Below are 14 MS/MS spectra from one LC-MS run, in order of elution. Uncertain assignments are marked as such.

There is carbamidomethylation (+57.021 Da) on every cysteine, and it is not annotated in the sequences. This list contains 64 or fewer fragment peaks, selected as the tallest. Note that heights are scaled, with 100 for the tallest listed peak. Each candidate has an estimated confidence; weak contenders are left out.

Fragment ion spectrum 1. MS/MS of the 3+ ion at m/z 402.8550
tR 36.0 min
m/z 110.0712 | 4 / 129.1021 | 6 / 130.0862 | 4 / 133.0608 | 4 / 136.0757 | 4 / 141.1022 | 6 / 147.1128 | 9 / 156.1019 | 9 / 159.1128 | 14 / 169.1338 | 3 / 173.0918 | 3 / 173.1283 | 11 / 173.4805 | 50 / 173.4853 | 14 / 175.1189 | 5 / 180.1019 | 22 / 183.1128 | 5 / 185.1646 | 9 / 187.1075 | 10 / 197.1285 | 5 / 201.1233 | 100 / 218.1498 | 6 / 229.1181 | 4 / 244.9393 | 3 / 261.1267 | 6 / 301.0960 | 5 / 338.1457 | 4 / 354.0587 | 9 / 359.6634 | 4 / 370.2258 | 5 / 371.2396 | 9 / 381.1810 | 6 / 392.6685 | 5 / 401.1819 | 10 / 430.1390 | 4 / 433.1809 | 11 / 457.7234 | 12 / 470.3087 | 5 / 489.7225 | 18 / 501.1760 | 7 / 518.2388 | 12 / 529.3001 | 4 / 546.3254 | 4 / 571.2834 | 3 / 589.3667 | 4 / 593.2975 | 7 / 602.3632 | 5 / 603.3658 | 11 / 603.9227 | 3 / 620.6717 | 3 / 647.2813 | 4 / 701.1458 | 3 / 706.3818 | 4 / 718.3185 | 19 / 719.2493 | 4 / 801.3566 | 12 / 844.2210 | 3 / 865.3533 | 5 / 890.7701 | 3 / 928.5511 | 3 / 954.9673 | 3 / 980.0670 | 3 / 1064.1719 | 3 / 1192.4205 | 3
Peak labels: y1 = 147.1128; y2 = 218.1498; y3 = 381.1810; y4 = 518.2388; y5 = 647.2813; y6 = 718.3185; y6(2+) = 359.6634; y7 = 865.3533; y7(2+) = 433.1809; y8(2+) = 489.7225; b2 = 229.1181; y1-H2O = 129.1021; y1-NH3 = 130.0862; y7-CH4SO = 801.3566; y7-CH4SO(2+) = 401.1819; y8-CH4SO(2+) = 457.7234; a2 = 201.1233; internal-AEH = 338.1457; internal-EHM[Dioxidation] = 430.1390; internal-AEHM[Dioxidation] = 501.1760; imm H = 110.0712
Peptide call: DIIM[Oxidation]AEHM[Dioxidation]AK (0.90)

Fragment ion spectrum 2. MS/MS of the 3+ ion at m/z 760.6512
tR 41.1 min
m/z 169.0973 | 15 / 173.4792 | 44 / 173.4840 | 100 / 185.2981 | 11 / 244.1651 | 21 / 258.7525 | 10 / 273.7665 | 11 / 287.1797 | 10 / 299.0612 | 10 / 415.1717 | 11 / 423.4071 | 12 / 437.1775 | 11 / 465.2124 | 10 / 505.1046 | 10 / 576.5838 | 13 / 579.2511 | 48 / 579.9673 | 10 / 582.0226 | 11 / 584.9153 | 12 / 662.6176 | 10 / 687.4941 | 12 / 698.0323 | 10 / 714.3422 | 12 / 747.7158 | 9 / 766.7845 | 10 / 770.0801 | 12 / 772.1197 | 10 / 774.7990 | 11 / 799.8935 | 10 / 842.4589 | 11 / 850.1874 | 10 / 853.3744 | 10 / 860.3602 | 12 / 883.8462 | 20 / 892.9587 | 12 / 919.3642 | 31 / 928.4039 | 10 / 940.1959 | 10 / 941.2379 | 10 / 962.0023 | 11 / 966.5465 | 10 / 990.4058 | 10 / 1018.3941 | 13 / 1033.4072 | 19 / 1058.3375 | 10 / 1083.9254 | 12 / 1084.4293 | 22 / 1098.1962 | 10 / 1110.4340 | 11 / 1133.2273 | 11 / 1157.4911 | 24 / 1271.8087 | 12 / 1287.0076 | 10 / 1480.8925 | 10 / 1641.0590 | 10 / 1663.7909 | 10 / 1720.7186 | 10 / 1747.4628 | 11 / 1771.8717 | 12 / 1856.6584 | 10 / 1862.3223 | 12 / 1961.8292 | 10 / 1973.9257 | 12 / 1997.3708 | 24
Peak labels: y2 = 244.1651; y8 = 860.3602; y11 = 1157.4911; y11(2+) = 579.2511; y16(2+) = 883.8462; y17(2+) = 919.3642; y19(2+) = 1033.4072; y20(2+) = 1083.9254; b7 = 714.3422; y14-H2O(2+) = 774.7990; y20(2+) M+1 = 1084.4293
Peptide call: ITNNAAEEEEPAEDDGEEAPK and a sodium ion in place of a proton (+21.982 Da), position not fixed by the fragments (0.40); or none of these (0.60)

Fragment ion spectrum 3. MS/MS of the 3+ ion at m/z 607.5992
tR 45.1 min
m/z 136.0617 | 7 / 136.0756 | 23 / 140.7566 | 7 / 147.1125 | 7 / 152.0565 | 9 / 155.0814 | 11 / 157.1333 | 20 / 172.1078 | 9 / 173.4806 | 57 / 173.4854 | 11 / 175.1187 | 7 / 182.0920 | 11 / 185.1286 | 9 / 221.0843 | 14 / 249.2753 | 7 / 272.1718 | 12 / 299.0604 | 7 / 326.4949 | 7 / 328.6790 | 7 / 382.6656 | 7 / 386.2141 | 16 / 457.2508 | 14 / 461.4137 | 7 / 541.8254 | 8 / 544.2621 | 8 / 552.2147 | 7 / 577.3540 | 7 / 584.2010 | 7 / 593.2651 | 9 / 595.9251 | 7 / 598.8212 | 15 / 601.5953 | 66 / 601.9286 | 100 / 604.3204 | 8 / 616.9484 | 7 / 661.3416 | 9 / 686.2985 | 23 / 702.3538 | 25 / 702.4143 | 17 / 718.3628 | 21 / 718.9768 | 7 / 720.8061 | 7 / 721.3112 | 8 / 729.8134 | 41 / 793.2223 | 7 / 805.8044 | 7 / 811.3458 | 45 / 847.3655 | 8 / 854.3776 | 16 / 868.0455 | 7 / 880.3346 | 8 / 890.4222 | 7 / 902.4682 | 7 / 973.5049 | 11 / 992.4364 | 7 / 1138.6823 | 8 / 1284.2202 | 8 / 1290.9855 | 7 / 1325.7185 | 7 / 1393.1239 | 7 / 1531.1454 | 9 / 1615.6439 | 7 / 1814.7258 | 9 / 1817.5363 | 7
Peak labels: y1 = 175.1187; y3 = 386.2141; y4 = 457.2508; y5 = 604.3204; y6 = 661.3416; y7 = 718.3628; y11(2+) = 593.2651; y13(2+) = 686.2985; y14(2+) = 729.8134; y15(2+) = 811.3458; y14-H2O(2+) = 720.8061; b2-H2O = 182.0920; b8-H2O = 847.3655; a2 = 172.1078; precursor-H2O(3+) = 601.5953; precursor-NH3(3+) = 601.9286; imm Y = 136.0756; y14-H2O(2+) M+1 = 721.3112
Peptide call: QAYSGETQSEGGFAPNR with a sodium ion in place of a proton (+21.982 Da); the site is not settled (0.90)

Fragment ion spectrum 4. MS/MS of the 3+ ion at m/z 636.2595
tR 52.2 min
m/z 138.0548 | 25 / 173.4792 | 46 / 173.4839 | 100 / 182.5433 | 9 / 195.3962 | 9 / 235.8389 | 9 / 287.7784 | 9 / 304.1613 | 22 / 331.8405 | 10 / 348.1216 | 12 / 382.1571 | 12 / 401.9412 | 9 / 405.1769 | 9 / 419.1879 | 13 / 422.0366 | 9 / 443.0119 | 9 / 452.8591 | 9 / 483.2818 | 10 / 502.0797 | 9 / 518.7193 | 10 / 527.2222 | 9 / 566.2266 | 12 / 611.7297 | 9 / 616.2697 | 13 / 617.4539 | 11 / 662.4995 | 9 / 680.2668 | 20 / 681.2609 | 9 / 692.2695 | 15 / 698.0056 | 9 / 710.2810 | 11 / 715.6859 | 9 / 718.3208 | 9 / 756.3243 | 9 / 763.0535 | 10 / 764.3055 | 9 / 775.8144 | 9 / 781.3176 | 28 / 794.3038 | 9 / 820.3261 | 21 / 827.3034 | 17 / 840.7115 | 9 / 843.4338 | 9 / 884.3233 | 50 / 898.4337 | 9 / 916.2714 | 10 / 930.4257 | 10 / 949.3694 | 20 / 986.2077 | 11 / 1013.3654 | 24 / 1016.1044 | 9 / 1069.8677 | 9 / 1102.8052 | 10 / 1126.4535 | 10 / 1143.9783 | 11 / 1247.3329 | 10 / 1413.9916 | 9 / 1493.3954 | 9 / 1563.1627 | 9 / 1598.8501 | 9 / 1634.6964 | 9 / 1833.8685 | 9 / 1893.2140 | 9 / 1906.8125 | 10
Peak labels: y2 = 304.1613; y3 = 419.1879; y6 = 827.3034; y7 = 884.3233; y8 = 1013.3654; y9 = 1126.4535; b3 = 348.1216; b5 = 566.2266; b7 = 710.2810; b8 = 781.3176; b7-H2O = 692.2695; internal-EFAG = 405.1769
Peptide call: AM[Oxidation]EFAGSAIEGMNM[Dioxidation]DER (0.60); or AM[Oxidation]EFAGSAIEGM[Dioxidation]NMDER (0.30)
The site of the modification is ambiguous.

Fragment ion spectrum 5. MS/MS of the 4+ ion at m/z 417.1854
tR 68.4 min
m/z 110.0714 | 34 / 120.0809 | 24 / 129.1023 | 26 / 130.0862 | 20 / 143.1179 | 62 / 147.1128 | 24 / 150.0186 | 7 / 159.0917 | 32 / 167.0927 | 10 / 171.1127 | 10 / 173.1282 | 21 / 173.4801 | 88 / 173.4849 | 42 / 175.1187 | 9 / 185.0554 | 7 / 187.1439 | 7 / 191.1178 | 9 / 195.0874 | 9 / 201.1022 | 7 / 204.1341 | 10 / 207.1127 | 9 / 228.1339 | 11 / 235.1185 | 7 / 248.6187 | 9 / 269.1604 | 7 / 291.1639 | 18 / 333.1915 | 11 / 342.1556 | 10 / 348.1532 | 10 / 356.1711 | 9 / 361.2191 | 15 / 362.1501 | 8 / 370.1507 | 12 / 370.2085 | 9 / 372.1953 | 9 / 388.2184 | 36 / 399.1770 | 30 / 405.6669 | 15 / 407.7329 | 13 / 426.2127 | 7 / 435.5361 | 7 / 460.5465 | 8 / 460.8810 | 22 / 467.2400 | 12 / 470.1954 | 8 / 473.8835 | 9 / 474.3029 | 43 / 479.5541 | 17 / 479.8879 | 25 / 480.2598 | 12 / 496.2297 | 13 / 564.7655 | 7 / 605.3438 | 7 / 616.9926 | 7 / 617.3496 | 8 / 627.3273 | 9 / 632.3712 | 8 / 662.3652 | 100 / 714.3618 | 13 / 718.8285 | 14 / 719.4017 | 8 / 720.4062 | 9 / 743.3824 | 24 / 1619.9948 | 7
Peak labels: y1 = 147.1128; y2 = 333.1915; y3 = 480.2598; y4 = 627.3273; y5 = 714.3618; y6(2+) = 426.2127; y8(2+) = 564.7655; y11(3+) = 460.5465; y12(2+) = 718.8285; y12(3+) = 479.5541; y1-H2O = 129.1023; y1-NH3 = 130.0862; imm H = 110.0714; imm F = 120.0809; imm W = 159.0917; y12(3+) M+1 = 479.8879
Peptide call: NN[Deamidated]GGGHYNHSFFWK (0.80); or N[Deamidated]NGGGHYNHSFFWK (0.10)

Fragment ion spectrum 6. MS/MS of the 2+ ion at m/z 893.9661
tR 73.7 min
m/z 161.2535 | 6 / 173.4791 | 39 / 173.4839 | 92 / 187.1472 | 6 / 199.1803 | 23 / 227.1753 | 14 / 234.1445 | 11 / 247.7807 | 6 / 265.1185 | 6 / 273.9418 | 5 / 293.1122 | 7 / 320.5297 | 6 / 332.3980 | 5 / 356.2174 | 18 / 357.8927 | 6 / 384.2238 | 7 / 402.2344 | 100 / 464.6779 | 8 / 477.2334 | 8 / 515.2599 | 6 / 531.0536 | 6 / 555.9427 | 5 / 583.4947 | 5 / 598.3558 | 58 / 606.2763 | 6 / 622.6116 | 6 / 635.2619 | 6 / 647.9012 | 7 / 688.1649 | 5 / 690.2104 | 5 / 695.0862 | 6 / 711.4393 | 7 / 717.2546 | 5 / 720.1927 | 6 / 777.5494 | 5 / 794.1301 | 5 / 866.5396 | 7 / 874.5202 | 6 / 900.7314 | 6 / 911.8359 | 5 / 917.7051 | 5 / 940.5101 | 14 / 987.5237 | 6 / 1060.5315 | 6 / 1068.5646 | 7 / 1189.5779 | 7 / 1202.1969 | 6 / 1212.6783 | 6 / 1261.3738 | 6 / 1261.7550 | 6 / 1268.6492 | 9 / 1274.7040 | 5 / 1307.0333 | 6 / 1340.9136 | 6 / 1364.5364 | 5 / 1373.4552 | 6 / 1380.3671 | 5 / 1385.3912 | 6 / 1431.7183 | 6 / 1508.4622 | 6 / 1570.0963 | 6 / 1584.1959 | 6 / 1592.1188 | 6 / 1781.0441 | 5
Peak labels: y2 = 234.1445; y4 = 402.2344; y6 = 598.3558; y7 = 711.4393; y9 = 940.5101; y10 = 1068.5646; y12 = 1268.6492; y13 = 1431.7183; b2 = 227.1753; b3 = 356.2174; b10 = 1189.5779; y4-H2O = 384.2238; a2 = 199.1803; internal-EY-CO = 265.1185; internal-EY = 293.1122; internal-IEYA = 477.2334
Peptide call: LIEYAEQN[Deamidated]NIPVPASK (0.50); or LIEYAEQNN[Deamidated]IPVPASK (0.45)
The site of the modification is ambiguous.

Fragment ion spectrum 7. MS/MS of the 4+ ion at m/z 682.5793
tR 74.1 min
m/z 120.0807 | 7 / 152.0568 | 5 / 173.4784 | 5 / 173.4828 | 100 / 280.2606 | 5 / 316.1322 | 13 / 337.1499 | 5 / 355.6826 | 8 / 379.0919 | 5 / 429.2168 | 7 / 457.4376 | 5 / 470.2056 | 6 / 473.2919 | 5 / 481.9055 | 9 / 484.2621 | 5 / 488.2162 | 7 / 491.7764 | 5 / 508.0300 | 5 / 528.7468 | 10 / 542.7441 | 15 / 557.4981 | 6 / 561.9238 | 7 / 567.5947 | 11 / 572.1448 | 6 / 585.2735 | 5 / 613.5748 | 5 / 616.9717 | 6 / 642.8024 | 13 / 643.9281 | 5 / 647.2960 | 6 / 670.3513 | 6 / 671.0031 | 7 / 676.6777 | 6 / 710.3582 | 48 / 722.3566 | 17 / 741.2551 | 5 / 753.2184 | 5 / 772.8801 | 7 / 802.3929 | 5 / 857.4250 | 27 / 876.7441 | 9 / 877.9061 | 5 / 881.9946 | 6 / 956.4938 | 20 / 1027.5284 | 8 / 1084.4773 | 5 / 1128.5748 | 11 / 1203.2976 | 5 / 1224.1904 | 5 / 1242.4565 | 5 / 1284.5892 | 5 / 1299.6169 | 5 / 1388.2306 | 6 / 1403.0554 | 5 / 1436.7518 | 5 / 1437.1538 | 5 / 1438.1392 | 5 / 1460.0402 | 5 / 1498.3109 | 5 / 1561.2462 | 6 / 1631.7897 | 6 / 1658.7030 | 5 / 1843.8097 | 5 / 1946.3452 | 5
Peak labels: y4 = 484.2621; y6 = 710.3582; y6(2+) = 355.6826; y7 = 857.4250; y7(2+) = 429.2168; y8 = 956.4938; y9 = 1027.5284; y10 = 1128.5748; y13(2+) = 722.3566; y13(3+) = 481.9055; y14(2+) = 772.8801; y25(3+) = 876.7441; b11 = 1084.4773; b11(2+) = 542.7441; b13 = 1284.5892; b13(2+) = 642.8024; internal-PAM[Oxidation] = 316.1322; internal-PAM[Oxidation]TA = 488.2162; imm F = 120.0807
Peptide call: VGQQN[Deamidated]GHASGFVTPAM[Oxidation]TAVFPEAHTR (0.80); or none of these (0.20)

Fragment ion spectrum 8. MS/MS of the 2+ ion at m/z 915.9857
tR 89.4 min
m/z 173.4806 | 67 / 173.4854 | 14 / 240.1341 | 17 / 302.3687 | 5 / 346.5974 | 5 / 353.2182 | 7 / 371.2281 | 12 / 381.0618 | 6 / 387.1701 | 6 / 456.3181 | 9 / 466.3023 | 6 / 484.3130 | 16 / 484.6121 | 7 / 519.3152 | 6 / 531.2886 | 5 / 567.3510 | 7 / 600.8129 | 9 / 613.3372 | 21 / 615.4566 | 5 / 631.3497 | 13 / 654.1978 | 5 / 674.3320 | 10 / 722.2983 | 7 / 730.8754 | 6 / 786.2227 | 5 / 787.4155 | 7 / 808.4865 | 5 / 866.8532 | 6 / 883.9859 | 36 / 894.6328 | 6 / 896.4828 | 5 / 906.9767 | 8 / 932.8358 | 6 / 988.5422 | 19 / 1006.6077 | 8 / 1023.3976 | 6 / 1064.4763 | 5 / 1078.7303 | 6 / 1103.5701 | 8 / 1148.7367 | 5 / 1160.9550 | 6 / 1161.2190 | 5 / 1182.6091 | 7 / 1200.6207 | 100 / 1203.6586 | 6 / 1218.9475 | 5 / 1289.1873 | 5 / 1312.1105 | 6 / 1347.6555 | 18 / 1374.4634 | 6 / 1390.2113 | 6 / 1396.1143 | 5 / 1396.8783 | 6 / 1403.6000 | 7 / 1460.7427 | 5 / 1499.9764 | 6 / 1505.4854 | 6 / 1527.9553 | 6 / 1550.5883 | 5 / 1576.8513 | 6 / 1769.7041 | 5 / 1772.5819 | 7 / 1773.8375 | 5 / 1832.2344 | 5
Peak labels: y5 = 531.2886; y10 = 988.5422; y11 = 1103.5701; y12 = 1200.6207; y12(2+) = 600.8129; y13 = 1347.6555; y13(2+) = 674.3320; y14 = 1460.7427; y14(2+) = 730.8754; y15(2+) = 787.4155; b4 = 371.2281; b5 = 484.3130; b6 = 631.3497; y12-H2O = 1182.6091; b3-H2O = 240.1341; b4-H2O = 353.2182; b5-H2O = 466.3023; b6-CH4SO = 567.3510; b6-H2O = 613.3372; a5 = 456.3181; precursor-CH4SO(2+) = 883.9859; precursor-H2O(2+) = 906.9767
Peptide call: GTVLLM[Oxidation]PN[Deamidated]GSSIITSAPR (0.90)

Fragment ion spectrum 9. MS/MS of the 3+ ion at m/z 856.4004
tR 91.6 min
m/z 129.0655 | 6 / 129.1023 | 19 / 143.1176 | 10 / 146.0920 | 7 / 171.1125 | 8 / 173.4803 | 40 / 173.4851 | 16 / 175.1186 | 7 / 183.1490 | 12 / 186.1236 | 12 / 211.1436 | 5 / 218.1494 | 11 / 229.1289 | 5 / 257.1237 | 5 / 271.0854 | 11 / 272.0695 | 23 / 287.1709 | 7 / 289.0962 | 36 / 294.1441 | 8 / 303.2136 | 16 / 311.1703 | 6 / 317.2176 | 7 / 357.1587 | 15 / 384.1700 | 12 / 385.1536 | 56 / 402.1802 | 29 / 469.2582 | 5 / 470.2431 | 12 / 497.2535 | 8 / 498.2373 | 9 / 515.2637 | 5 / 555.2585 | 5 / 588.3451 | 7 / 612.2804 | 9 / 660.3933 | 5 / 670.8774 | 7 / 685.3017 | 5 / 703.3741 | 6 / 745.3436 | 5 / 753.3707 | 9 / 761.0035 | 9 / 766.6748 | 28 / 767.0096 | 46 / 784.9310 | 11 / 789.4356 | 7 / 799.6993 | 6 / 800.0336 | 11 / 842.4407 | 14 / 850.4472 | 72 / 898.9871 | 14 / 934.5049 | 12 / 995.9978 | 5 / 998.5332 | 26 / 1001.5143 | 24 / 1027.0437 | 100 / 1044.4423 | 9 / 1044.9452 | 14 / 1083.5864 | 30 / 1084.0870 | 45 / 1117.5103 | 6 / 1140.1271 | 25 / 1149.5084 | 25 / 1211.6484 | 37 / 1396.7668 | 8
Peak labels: y1 = 175.1186; y2 = 303.2136; y5 = 588.3451; y6 = 703.3741; y18(2+) = 1044.4423; y20(2+) = 1149.5084; y20(3+) = 766.6748; y21(3+) = 799.6993; b2 = 171.1125; y20-CH4SO(2+) = 1117.5103; a2 = 143.1176; y20(3+) M+1 = 767.0096; y21(3+) M+1 = 800.0336; y18(2+) M+1 = 1044.9452
Peptide call: GLVPLSNTNGESW[Dioxidation]CM[Oxidation]GLDGLDKR (0.35); or none of these (0.65)

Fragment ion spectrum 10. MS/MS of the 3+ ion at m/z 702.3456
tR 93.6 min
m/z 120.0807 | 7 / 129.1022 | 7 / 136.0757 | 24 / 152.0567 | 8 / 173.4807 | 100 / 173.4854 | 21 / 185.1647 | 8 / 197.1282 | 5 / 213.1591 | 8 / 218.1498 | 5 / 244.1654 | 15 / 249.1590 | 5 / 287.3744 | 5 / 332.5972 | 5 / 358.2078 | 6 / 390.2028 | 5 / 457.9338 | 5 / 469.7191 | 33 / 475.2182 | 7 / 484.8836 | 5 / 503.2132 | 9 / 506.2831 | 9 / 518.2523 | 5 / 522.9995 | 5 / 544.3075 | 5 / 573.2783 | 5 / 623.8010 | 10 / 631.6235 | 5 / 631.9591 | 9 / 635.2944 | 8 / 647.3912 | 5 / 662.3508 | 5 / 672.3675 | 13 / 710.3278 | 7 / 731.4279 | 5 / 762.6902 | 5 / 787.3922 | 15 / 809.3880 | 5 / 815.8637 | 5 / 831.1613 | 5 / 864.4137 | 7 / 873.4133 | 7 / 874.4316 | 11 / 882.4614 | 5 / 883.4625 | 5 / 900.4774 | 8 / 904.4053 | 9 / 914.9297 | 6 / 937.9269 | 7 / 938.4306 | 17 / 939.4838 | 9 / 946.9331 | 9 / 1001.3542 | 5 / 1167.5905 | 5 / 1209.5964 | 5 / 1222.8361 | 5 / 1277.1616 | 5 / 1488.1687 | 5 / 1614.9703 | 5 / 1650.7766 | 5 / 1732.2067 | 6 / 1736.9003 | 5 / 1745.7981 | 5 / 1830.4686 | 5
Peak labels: y5 = 710.3278; y7 = 904.4053; y9(2+) = 573.2783; y10(2+) = 623.8010; y13(2+) = 809.3880; y14(2+) = 873.4133; y15(2+) = 946.9331; y15(3+) = 631.6235; b2 = 213.1591; y4-H2O = 635.2944; y14-H2O(2+) = 864.4137; y15-CH4SO(2+) = 914.9297; y15-H2O(2+) = 937.9269; y15-NH3(2+) = 938.4306; a2 = 185.1647; imm F = 120.0807; y15(3+) M+1 = 631.9591
Peptide call: VLM[Oxidation]QELETQLGHGW[Oxidation]FER (0.35); or none of these (0.65)

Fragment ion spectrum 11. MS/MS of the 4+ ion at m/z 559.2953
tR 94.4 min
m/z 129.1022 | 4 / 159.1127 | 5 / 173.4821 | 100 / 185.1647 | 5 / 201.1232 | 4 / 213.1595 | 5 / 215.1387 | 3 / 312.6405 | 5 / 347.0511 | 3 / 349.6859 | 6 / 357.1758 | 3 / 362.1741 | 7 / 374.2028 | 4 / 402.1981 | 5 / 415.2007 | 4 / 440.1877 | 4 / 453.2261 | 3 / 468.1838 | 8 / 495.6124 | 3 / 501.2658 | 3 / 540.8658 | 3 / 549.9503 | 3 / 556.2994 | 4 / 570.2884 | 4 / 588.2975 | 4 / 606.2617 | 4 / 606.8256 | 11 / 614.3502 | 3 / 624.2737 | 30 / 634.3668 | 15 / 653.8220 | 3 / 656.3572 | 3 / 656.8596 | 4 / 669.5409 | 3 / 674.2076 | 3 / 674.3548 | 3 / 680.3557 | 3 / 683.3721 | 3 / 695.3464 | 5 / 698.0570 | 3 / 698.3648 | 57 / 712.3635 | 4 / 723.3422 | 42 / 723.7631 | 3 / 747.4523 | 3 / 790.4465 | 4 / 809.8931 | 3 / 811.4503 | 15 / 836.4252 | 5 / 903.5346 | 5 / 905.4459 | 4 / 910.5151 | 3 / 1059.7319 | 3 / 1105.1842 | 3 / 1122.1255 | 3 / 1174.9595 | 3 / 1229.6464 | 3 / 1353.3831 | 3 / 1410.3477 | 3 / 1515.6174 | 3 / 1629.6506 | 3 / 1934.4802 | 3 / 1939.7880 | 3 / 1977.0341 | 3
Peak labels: y6 = 698.3648; y6(2+) = 349.6859; y7 = 811.4503; y8 = 910.5151; y10(2+) = 556.2994; y11(2+) = 606.8256; y12(2+) = 656.3572; b5 = 468.1838; b7 = 624.2737; b7(2+) = 312.6405; b8 = 723.3422; b8(2+) = 362.1741; b9 = 836.4252; b15(2+) = 712.3635; y1-H2O = 129.1022; y6-CH4SO = 634.3668; y7-CH4SO = 747.4523; b7-H2O = 606.2617; b10-H2O = 905.4459; b10-H2O(2+) = 453.2261; b14-H2O(2+) = 653.8220; a5 = 440.1877; a8 = 695.3464; internal-VI-CO = 185.1647; internal-IS = 201.1232; internal-VI = 213.1595; internal-VTSN = 402.1981; internal-PGLM[Oxidation] = 415.2007; y12(2+) M+1 = 656.8596
Peptide call: HSN[Deamidated]GAVGVISVTSNVIPGLM[Oxidation]HK (0.75); or HSN[Deamidated]GAVGVISVTSNVIP[Oxidation]GLMHK (0.10); or none of these (0.15)
The site of the modification is ambiguous.

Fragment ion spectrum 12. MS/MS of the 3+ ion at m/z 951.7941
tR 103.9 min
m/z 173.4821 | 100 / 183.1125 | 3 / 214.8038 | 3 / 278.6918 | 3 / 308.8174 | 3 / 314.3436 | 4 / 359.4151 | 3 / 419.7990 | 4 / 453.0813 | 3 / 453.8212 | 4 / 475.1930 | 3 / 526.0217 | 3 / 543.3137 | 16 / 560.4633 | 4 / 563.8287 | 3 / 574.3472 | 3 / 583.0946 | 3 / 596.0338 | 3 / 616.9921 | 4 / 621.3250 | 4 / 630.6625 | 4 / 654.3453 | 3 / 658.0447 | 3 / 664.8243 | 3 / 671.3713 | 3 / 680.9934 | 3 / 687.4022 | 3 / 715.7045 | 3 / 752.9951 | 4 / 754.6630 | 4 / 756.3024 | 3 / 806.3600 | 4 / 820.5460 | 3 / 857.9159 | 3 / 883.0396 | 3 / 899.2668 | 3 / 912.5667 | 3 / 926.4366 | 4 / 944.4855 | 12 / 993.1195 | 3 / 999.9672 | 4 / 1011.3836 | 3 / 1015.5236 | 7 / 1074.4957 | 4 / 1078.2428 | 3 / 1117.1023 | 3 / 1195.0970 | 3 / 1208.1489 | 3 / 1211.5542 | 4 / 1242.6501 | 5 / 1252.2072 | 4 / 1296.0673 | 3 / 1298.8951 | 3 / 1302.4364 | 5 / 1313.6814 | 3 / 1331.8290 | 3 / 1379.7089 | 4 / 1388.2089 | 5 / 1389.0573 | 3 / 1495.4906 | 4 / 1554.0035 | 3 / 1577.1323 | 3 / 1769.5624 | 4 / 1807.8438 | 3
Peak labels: y5 = 543.3137; y6 = 671.3713; y8 = 944.4855; y9 = 1015.5236; y12 = 1242.6501; y13 = 1313.6814; b6 = 756.3024; y6-NH3 = 654.3453; b2-CH4SO = 183.1125
Peptide call: VM[Oxidation]TTCFN[Deamidated]GASNIVQAGGLACLQPEGLK (0.65); or VM[Oxidation]TTCFNGASN[Deamidated]IVQAGGLACLQPEGLK (0.15); or none of these (0.20)

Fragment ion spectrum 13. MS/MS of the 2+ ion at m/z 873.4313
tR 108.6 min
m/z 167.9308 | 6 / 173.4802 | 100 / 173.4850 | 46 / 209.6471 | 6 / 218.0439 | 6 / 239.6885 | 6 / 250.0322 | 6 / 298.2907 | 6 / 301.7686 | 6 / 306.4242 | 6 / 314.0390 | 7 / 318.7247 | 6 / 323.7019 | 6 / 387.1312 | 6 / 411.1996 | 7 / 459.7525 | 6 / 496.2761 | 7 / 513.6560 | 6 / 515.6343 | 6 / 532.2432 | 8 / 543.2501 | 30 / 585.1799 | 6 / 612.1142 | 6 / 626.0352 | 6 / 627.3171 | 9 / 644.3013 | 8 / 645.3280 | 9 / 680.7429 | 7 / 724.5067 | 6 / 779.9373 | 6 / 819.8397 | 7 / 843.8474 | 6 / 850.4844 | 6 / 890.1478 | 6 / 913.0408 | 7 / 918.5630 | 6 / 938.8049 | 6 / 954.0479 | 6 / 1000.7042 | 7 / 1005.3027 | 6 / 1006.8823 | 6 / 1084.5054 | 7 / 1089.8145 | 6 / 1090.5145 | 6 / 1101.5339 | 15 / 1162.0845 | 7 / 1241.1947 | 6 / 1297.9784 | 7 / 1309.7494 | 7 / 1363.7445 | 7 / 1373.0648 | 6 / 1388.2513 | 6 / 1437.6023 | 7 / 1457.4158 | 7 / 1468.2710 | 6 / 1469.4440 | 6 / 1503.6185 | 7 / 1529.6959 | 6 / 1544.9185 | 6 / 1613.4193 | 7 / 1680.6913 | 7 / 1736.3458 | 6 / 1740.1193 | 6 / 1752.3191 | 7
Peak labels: y6 = 543.2501; y7 = 644.3013; y11 = 1101.5339; b5 = 532.2432; b6 = 645.3280; y11-NH3 = 1084.5054; b6-H2O = 627.3171
Peptide call: MTELGIPVFNTPGANAN (0.90)

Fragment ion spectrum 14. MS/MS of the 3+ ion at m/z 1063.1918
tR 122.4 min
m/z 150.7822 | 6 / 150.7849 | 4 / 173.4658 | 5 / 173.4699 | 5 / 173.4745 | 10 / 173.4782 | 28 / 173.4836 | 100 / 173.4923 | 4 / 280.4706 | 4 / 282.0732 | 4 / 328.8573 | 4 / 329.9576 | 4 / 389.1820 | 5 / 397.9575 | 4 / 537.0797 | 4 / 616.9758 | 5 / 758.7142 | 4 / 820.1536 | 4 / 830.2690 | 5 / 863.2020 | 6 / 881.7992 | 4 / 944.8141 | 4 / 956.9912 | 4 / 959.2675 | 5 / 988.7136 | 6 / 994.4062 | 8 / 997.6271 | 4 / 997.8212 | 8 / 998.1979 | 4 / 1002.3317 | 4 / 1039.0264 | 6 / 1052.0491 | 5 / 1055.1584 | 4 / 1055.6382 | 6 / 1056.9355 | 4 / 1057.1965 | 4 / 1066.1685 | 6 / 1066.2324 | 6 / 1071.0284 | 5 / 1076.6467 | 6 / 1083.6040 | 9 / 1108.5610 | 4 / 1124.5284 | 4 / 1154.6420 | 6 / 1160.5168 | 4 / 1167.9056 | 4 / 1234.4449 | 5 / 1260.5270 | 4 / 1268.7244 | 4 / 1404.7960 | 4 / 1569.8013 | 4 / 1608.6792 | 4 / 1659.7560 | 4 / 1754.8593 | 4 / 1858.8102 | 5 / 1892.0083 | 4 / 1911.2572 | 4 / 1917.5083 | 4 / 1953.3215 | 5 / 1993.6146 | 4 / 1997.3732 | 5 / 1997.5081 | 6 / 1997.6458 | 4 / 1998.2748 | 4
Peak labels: y11 = 1083.6040; y12 = 1154.6420; y20(2+) = 1039.0264; y22-NH3(2+) = 1124.5284
Peptide call: FFSPETVLSTMCGSPQYVAPEVLGVGDGLK as its M+2 isotope (0.55); or none of these (0.45)

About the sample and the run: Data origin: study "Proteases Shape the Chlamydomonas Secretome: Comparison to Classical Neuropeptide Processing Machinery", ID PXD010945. The origin of the sample is Chlamydomonas reinhardtii. Sample details: material: soluble secretome of mating gametes; extract: SDS-PAGE gel slice, tryptic digest. Proteolytic enzyme: trypsin. How were the spectra acquired? On Orbitrap Fusion, using HCD.